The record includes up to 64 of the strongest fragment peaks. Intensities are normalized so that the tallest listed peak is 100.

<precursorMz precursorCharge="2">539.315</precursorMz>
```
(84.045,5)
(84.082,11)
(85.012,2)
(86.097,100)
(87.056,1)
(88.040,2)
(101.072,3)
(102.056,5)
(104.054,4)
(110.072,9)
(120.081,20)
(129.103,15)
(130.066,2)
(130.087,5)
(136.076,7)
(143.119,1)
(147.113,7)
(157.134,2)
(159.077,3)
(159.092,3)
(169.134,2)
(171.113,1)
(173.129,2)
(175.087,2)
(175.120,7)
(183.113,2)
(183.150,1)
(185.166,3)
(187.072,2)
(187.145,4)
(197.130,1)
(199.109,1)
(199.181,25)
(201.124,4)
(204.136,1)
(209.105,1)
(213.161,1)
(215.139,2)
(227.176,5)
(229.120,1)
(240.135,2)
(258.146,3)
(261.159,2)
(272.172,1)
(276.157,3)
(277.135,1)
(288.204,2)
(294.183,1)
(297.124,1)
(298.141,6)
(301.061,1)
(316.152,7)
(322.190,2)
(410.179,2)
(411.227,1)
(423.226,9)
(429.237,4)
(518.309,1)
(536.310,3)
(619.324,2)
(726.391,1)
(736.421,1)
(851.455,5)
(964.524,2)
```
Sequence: LLDSLIFEK
Assignment confidence: 99%
Molecular formula: C51H84N10O15 | Explained intensity: 74% | Bonds covered: 7 of 8 | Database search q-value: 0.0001 | Residues the ladder does not order: none
Fragment assignments:
147.113 → y1+
276.157 → y2+
423.226 → y3+
536.310 → y4+
736.421 → y6+
851.455 → y7+
227.176 → b2+
429.237 → b4+
129.103 → y1-H2O+
130.087 → y1-NH3+
258.146 → y2-H2O+
411.227 → b4-H2O+
199.181 → a2+
173.129 → SL-CO internal
183.113 → SL-H2O internal
201.124 → SL internal
229.120 → LD internal
261.159 → IF internal
298.141 → LDS-H2O internal
316.152 → LDS internal
84.045 → Imm-E-H2O
84.082 → Imm-K-NH3
86.097 → Imm-L/I
88.040 → Imm-D
102.056 → Imm-E
120.081 → Imm-F

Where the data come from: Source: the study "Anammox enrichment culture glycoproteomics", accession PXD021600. The study's record names Candidatus Kuenenia stuttgartensis and Candidatus Brocadia sapporoensis. Proteins were cut into peptides with trypsin. Acquired on Q Exactive with HCD.